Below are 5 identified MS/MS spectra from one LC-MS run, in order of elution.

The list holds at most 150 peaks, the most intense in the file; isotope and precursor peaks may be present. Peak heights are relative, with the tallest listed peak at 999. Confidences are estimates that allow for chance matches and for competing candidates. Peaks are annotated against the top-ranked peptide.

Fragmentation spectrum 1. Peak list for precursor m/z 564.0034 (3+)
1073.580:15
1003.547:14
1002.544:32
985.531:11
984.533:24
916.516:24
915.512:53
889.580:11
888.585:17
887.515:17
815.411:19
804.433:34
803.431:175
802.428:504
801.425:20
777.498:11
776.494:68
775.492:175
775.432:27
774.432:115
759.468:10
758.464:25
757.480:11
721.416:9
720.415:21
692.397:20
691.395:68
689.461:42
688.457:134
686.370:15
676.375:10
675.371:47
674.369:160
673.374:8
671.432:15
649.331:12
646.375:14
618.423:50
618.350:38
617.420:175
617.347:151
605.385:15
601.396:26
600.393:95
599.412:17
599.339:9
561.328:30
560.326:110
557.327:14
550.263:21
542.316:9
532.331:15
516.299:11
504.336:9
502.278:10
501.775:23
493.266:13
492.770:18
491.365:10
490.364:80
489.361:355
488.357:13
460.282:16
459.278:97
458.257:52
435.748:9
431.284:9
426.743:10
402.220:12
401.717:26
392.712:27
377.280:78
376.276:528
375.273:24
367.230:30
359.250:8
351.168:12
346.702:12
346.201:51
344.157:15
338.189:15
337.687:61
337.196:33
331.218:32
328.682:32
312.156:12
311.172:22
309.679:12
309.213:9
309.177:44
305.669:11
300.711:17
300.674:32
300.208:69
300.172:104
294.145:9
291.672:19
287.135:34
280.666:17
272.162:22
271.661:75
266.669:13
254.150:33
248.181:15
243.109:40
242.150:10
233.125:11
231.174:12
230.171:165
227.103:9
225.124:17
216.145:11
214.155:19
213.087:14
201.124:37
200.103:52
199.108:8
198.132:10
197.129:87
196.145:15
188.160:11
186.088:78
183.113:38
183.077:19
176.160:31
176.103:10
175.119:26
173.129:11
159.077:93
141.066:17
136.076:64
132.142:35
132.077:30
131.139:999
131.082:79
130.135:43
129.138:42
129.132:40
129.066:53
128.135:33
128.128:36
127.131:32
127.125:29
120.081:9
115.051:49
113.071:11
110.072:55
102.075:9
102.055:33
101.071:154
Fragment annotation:
- 101.071: imm. Q
- 102.075: imm. Q M+1
- 115.051: internal GG
- 127.125: tag reporter
- 127.131: tag reporter
- 128.128: tag reporter
- 128.135: tag reporter
- 129.132: tag reporter
- 129.138: tag reporter
- 130.135: tag reporter
- 131.082: internal TG-CO
- 131.139: tag reporter
- 132.142: tag reporter M+1
- 141.066: internal TG-H2O
- 159.077: internal TG
- 173.129: internal IS-CO
- 183.113: internal IS-H2O
- 186.088: internal GQ
- 200.103: internal AQ
- 201.124: internal IS
- 214.155: internal QI-CO
- 230.171: intact tag
- 231.174: intact tag M+1
- 242.150: internal QI
- 243.109: internal GGQ
- 254.150: internal ISA-H2O
- 272.162: internal ISA
- 287.135: internal QTG
- 309.213: y3²⁺
- 331.218: b1
- 344.157: internal QTGG
- 359.250: y1-NH3
- 376.276: y1
- 377.280: y1 M+1
- 431.284: a2
- 459.278: b2
- 460.282: b2 M+1
- 489.361: y2
- 490.364: y2 M+1
- 491.365: y2 M+2
- 532.331: a3
- 542.316: b3-H2O
- 557.327: y9-NH3²⁺
- 560.326: b3
- 561.328: b3 M+1
- 599.339: b4-H2O
- 599.412: y3-H2O
- 600.393: y3-NH3
- 601.396: y3-NH3 M+1
- 617.347: b4
- 617.420: y3
- 618.350: b4 M+1
- 618.423: y3 M+1
- 646.375: a5
- 671.432: y4-NH3
- 674.369: b5
- 675.371: b5 M+1
- 676.375: b5 M+2
- 688.457: y4
- 689.461: y4 M+1
- 757.480: y5-H2O
- 758.464: y5-NH3
- 759.468: y5-NH3 M+1
- 774.432: a6
- 775.432: a6 M+1
- 775.492: y5
- 776.494: y5 M+1
- 777.498: y5 M+2
- 802.428: b6
- 803.431: b6 M+1
- 804.433: b6 M+2
- 887.515: a7
- 915.512: b7
- 916.516: b7 M+1
- 984.533: b8-H2O
- 985.531: b8-H2O M+1
- 1002.544: b8
- 1003.547: b8 M+1
- 1073.580: b9
Rank 1: [TMT6plex]-TQTGGQISAQLK[TMT6plex]
Match confidence: 99%
Formula: C67[13C]8H130N18[15N]2O23; Calculated mass: 1688.9827 Da; Share of listed intensity explained: 77%

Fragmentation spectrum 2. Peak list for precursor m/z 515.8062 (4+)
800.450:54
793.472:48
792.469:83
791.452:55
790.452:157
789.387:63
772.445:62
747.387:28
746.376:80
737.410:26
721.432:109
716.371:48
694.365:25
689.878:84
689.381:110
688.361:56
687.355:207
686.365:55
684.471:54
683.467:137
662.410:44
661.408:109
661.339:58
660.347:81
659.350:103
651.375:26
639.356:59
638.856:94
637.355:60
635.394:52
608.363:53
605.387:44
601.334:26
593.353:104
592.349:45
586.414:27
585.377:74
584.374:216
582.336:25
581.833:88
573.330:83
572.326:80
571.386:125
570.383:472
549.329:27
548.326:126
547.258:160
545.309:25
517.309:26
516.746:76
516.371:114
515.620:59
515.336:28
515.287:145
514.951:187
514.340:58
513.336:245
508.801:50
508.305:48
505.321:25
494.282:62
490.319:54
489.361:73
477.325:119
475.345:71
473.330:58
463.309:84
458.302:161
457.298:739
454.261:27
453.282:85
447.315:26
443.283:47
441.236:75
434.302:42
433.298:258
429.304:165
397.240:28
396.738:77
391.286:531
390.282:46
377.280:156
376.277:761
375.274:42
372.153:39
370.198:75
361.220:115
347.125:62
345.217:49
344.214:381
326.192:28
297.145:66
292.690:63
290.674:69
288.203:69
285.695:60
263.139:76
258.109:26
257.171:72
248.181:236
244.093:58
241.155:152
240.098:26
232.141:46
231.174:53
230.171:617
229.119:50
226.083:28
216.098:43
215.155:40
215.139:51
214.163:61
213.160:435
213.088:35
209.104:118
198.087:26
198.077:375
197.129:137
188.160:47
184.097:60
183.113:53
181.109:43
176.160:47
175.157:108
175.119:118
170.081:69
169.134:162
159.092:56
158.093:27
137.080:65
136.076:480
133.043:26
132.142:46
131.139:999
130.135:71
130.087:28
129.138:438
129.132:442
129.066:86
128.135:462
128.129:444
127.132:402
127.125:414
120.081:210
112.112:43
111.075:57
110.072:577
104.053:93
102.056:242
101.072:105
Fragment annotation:
- 101.072: imm. Q
- 102.056: imm. E
- 110.072: imm. H
- 111.075: imm. H M+1
- 127.125: tag reporter
- 127.132: tag reporter
- 128.129: tag reporter
- 128.135: tag reporter
- 129.132: tag reporter
- 129.138: tag reporter
- 130.135: tag reporter
- 131.139: tag reporter
- 132.142: tag reporter M+1
- 230.171: intact tag
- 231.174: intact tag M+1
- 257.171: y2²⁺
- 292.690: y3²⁺
- 344.214: b1
- 345.217: b1 M+1
- 361.220: y4²⁺
- 372.153: internal NEQ
- 376.277: y1
- 377.280: y1 M+1
- 396.738: y5²⁺
- 397.240: y5²⁺ M+1
- 429.304: a2
- 453.282: y6²⁺
- 457.298: b2
- 458.302: b2 M+1
- 508.801: y7-NH3²⁺
- 513.336: y2
- 514.340: y2 M+1
- 570.383: b3
- 571.386: b3 M+1
- 581.833: y8²⁺
- 582.336: y8²⁺ M+1
- 584.374: y3
- 585.377: y3 M+1
- 638.856: y9²⁺
- 639.356: y9²⁺ M+1
- 683.467: b4
- 684.471: b4 M+1
- 689.381: y10²⁺
- 689.878: y10²⁺ M+1
- 721.432: y4
- 737.410: y11-NH3²⁺
- 792.469: y5
- 793.472: y5 M+1
Rank 1: [TMT6plex]-NILLTNEQLAHAHK[TMT6plex]
Match confidence: 99%
Formula: C86[13C]8H156N24[15N]2O25; Calculated mass: 2059.1944 Da; Share of listed intensity explained: 54%

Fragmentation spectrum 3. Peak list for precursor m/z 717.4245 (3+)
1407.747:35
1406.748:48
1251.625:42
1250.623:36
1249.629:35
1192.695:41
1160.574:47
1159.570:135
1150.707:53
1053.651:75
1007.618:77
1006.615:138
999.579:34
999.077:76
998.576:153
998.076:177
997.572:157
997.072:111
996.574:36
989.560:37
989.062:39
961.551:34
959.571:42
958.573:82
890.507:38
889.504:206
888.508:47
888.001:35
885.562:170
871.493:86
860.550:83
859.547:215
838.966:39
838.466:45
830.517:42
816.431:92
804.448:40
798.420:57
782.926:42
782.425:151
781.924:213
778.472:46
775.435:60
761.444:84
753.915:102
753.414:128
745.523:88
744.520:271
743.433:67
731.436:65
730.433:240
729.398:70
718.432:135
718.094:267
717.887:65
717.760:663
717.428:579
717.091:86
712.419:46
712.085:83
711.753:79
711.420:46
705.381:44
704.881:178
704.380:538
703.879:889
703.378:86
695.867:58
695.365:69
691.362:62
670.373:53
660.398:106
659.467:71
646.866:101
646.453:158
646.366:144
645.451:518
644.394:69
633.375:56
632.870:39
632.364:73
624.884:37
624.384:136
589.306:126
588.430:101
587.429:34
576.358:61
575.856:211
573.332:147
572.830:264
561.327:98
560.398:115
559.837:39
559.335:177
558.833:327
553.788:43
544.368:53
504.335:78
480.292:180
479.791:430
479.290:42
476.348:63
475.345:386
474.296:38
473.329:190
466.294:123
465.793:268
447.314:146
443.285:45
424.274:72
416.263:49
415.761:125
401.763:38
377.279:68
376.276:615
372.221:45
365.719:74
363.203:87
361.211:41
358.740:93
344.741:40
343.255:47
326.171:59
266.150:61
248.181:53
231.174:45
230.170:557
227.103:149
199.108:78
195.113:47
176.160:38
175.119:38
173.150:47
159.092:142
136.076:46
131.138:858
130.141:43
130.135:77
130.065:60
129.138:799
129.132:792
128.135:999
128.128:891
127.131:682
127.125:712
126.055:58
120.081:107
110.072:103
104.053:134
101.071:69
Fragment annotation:
- 101.071: imm. Q
- 120.081: imm. F
- 127.125: tag reporter
- 127.131: tag reporter
- 128.128: tag reporter
- 128.135: tag reporter
- 129.132: tag reporter
- 129.138: tag reporter
- 130.135: tag reporter
- 130.141: tag reporter
- 131.138: tag reporter
- 159.092: imm. W
- 230.170: intact tag
- 231.174: intact tag M+1
- 358.740: b2²⁺
- 376.276: y1
- 377.279: y1 M+1
- 415.761: b3²⁺
- 416.263: b3²⁺ M+1
- 475.345: y2
- 476.348: y2 M+1
- 479.791: b4²⁺
- 480.292: b4²⁺ M+1
- 572.830: b5²⁺
- 573.332: b5²⁺ M+1
- 587.429: b1
- 588.430: y3
- 645.451: y4
- 646.366: b6²⁺
- 646.453: y4 M+1
- 646.866: b6²⁺ M+1
- 695.365: b7-NH3²⁺
- 695.867: b7-NH3²⁺ M+1
- 703.879: b7²⁺
- 704.380: b7²⁺ M+1
- 704.881: b7²⁺ M+2
- 705.381: b7²⁺ M+3
- 711.420: precursor-H2O³⁺
- 711.753: precursor-NH3³⁺
- 712.085: precursor-NH3³⁺ M+1
- 712.419: precursor-NH3³⁺ M+2
- 717.428: precursor³⁺
- 717.760: precursor³⁺ M+1
- 718.094: precursor³⁺ M+2
- 718.432: precursor³⁺ M+3
- 744.520: y5
- 745.523: y5 M+1
- 753.414: b8²⁺
- 753.915: b8²⁺ M+1
- 781.924: b9²⁺
- 782.425: b9²⁺ M+1
- 782.926: b9²⁺ M+2
- 830.517: b3
- 838.466: b10²⁺
- 838.966: b10²⁺ M+1
- 859.547: y6
- 860.550: y6 M+1
- 888.001: b11²⁺
- 888.508: b11²⁺ M+1
- 958.573: b4
- 959.571: b4 M+1
- 1006.615: y7
- 1007.618: y7 M+1
- 1192.695: y8
- 1406.748: b7
- 1407.747: b7 M+1
Rank 1: [TMT6plex]-K[TMT6plex]ENQWFDVGIVK[TMT6plex]
Match confidence: 99%
Formula: C92[13C]12H163N20[15N]3O25; Calculated mass: 2149.2504 Da; Share of listed intensity explained: 69%
Another precursor seems to contribute: [TMT6plex]-LEAGESIDDMMPEQK[TMT6plex], 3+, precursor 717.70. Ions: y2 504.335, y3 633.375, b5 729.398, y4 730.433, b6 816.431, b9 1159.570

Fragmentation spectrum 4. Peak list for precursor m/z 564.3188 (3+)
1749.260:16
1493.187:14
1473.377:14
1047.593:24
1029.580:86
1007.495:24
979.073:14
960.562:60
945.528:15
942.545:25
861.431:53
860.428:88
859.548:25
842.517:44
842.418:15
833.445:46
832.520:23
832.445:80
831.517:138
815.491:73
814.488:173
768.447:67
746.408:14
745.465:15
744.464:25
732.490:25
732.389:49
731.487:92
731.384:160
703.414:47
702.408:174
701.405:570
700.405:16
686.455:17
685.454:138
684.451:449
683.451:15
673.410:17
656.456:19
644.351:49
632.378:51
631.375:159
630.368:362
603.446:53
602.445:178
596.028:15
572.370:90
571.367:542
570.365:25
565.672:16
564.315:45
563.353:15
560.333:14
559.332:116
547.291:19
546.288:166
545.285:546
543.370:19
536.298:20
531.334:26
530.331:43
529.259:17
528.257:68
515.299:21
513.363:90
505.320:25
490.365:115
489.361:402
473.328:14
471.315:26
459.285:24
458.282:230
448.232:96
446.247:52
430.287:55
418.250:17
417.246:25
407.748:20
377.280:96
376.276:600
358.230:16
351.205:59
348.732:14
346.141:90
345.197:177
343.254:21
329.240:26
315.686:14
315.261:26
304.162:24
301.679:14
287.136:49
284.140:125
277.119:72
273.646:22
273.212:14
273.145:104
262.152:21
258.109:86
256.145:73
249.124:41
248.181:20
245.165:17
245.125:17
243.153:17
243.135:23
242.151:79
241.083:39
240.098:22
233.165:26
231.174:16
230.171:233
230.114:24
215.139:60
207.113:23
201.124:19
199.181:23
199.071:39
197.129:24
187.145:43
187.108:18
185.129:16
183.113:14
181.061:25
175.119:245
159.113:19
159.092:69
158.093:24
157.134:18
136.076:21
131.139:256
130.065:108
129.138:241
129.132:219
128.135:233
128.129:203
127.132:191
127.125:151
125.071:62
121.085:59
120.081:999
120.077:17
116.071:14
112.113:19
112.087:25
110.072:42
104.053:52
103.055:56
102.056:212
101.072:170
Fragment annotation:
- 102.056: imm. E
- 112.087: imm. R-NH3
- 120.081: imm. F
- 121.085: imm. F M+1
- 127.125: tag reporter
- 127.132: tag reporter
- 128.129: tag reporter
- 128.135: tag reporter
- 129.132: tag reporter
- 129.138: tag reporter
- 131.139: tag reporter
- 158.093: y1-NH3
- 159.092: imm. W
- 159.113: internal SV-CO
- 175.119: y1
- 187.108: internal SV
- 197.129: internal VP
- 230.171: intact tag
- 231.174: intact tag M+1
- 245.125: y2-NH3
- 249.124: internal FE-CO
- 256.145: internal PW-CO
- 262.152: y2
- 273.145: y4²⁺
- 273.646: y4²⁺ M+1
- 277.119: internal FE
- 284.140: internal PW
- 345.197: b1
- 430.287: a2
- 448.232: y3
- 458.282: b2
- 459.285: b2 M+1
- 528.257: y4-NH3
- 529.259: y4-NH3 M+1
- 543.370: a3
- 545.285: y4
- 546.288: y4 M+1
- 547.291: y4 M+2
- 564.315: precursor³⁺
- 571.367: b3
- 572.370: b3 M+1
- 644.351: y5
- 656.456: a4
- 684.451: b4
- 685.454: b4 M+1
- 686.455: b4 M+2
- 731.384: y6
- 732.389: y6 M+1
- 831.517: b5
- 832.520: b5 M+1
- 842.418: y7-H2O
- 860.428: y7
- 861.431: y7 M+1
- 942.545: b6-H2O
- 960.562: b6
- 1007.495: y8
- 1029.580: b7-H2O
- 1047.593: b7
Rank 1: [TMT6plex]-DILLFESVPWSR
Match confidence: 99%
Formula: C77[13C]4H124N17[15N]O21; Calculated mass: 1689.9293 Da; Share of listed intensity explained: 56%

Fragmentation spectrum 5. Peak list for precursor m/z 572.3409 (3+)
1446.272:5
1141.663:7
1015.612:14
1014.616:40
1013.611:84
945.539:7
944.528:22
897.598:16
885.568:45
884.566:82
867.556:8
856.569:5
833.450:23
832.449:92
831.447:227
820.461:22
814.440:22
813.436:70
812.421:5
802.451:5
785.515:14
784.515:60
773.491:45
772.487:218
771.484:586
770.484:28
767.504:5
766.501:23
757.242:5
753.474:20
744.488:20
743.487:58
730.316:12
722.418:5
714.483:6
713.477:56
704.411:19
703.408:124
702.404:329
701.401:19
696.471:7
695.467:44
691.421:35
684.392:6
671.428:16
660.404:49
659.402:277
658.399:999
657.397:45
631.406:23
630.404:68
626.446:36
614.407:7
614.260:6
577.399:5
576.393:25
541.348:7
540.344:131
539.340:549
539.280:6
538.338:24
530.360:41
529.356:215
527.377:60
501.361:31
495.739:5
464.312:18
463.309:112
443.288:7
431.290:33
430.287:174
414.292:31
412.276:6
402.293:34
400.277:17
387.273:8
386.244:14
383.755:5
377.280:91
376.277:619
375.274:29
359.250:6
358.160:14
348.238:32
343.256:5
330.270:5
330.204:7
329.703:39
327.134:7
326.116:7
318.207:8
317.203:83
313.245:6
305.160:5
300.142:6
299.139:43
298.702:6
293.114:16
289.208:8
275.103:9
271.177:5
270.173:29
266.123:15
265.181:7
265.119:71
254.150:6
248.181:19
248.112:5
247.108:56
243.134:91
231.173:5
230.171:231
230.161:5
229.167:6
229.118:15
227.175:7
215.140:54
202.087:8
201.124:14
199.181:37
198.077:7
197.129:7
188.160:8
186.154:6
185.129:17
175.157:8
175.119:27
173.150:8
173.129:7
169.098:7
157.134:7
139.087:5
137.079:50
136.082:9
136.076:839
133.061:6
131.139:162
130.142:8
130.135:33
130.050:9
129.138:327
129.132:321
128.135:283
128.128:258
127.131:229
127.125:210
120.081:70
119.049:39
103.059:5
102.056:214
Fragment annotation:
- 102.056: imm. E
- 103.059: imm. E M+1
- 127.125: tag reporter
- 127.131: tag reporter
- 128.128: tag reporter
- 128.135: tag reporter
- 129.132: tag reporter
- 129.138: tag reporter
- 130.135: tag reporter
- 130.142: tag reporter
- 131.139: tag reporter
- 136.076: imm. Y
- 137.079: imm. Y M+1
- 199.181: internal LI-CO
- 201.124: internal VE-CO
- 215.140: internal EL-CO
- 227.175: internal LI
- 229.118: internal VE
- 230.171: intact tag
- 231.173: intact tag M+1
- 243.134: internal EL
- 265.119: internal EY-CO
- 266.123: internal EY-CO M+1
- 270.173: y2²⁺
- 275.103: internal EY-H2O
- 289.208: a1
- 293.114: internal EY
- 299.139: internal YY-CO
- 300.142: internal YY-CO M+1
- 317.203: b1
- 318.207: b1 M+1
- 327.134: internal YY
- 359.250: y1-NH3
- 376.277: y1
- 377.280: y1 M+1
- 402.293: a2
- 412.276: b2-H2O
- 430.287: b2
- 431.290: b2 M+1
- 501.361: a3
- 529.356: b3
- 530.360: b3 M+1
- 539.340: y2
- 540.344: y2 M+1
- 541.348: y2 M+2
- 630.404: a4
- 631.406: a4 M+1
- 658.399: b4
- 659.402: b4 M+1
- 660.404: b4 M+2
- 684.392: y3-H2O
- 702.404: y3
- 703.408: y3 M+1
- 704.411: y3 M+2
- 743.487: a5
- 744.488: a5 M+1
- 753.474: b5-H2O
- 771.484: b5
- 772.487: b5 M+1
- 773.491: b5 M+2
- 813.436: y4-H2O
- 814.440: y4-H2O M+1
- 831.447: y4
- 832.449: y4 M+1
- 833.450: y4 M+2
- 856.569: a6
- 884.566: b6
- 885.568: b6 M+1
- 944.528: y5
- 945.539: y5 M+1
- 1013.611: b7
- 1014.616: b7 M+1
- 1015.612: b7 M+2
Rank 1: [TMT6plex]-SIVELIEYYK[TMT6plex]
Match confidence: 99%
Formula: C76[13C]8H133N13[15N]2O22; Calculated mass: 1713.9959 Da; Share of listed intensity explained: 87%

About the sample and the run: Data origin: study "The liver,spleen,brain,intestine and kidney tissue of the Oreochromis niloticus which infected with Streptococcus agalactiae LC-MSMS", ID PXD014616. The sample was obtained from Oreochromis niloticus niloticus. Nile tilapia were infected with a virulent Streptococcus agalactiae strain (HN016) or its attenuated passage-derived strain (YM001), alongside uninfected controls, to study how the pathogen causes acute meningitis. Host tissues were analysed by TMT-labelled quantitative proteomics with high-pH peptide fractionation. The sample: fraction: 5. The protein sample was treated with trypsin for digestion. How were the spectra acquired? On Q Exactive, using HCD.